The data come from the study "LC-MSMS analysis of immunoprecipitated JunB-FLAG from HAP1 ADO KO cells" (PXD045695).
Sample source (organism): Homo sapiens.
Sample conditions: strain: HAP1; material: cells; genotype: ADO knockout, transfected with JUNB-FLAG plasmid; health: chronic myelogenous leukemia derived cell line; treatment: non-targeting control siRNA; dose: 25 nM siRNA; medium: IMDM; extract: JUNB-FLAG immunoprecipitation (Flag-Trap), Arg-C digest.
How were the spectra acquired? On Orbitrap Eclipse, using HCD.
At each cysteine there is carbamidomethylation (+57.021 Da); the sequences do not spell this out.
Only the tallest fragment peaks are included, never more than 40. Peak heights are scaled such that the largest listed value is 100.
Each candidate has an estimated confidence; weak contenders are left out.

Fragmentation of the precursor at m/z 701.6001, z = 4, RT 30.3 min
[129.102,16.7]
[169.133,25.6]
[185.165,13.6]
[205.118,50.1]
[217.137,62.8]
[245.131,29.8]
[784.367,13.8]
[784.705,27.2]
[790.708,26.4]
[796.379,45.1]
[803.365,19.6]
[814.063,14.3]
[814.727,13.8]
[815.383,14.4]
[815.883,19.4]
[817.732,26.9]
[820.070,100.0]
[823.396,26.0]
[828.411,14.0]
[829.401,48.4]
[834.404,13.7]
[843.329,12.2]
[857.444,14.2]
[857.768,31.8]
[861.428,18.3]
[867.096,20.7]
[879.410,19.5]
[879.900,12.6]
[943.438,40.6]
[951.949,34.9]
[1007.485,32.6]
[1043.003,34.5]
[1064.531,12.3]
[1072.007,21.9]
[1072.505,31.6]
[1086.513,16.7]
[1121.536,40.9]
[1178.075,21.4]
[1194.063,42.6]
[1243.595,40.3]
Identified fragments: y2 +VS 205.118 | b2 +LM 245.131 | b7 803.365 | b15^2 815.383 | b17^2 +GA 879.410 | b19^2 +GA 943.438 | b20^2 +K 1007.485 | b21^2 +A 1043.003 | b22^2 +S 1086.513 | b25^2 +SAG 1194.063 | b25^3 796.379 | b26^2 +V 1243.595 | b26^3 829.401 | b27^3 +L 867.096 | b23-17^2 1121.536 | a2 217.137 | b15^2 isotope 815.883
Candidate peptides:
* LMGEDEKPAAKENSEGAGAKASSAGVLVS 0.90
Elemental formula: C116H195N33O45S; Bond coverage: 11 of 28; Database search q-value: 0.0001; Source protein: Prefoldin subunit 2 (PFDN2, Q9UHV9); Precursor neutral mass: 2802.371 Da